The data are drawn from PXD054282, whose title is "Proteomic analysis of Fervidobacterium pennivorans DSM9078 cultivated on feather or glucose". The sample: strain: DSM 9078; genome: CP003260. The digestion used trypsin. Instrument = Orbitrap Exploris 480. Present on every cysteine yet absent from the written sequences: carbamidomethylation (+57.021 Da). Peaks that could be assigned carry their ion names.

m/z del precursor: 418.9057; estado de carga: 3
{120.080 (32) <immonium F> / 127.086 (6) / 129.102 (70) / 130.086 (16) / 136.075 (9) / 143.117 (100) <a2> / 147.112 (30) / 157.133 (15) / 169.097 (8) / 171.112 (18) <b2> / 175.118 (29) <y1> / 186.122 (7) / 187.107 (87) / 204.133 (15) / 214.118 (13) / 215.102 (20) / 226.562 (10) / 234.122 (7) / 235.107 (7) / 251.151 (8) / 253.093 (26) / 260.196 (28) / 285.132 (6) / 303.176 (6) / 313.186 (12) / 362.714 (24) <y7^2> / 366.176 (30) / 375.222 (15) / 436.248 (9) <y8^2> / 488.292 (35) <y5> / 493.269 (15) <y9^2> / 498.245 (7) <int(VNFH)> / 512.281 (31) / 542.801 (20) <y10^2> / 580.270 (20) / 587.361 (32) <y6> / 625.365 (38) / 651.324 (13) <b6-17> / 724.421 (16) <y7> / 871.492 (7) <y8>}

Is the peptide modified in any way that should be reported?
No, there is none to report.

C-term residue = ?
Arginine, R.

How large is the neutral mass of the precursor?
1253.695 Da, calculated as (m/z − 1.00728) × 3.

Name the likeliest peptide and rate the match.
GIVNFHVGAGKR (prob. 0.99)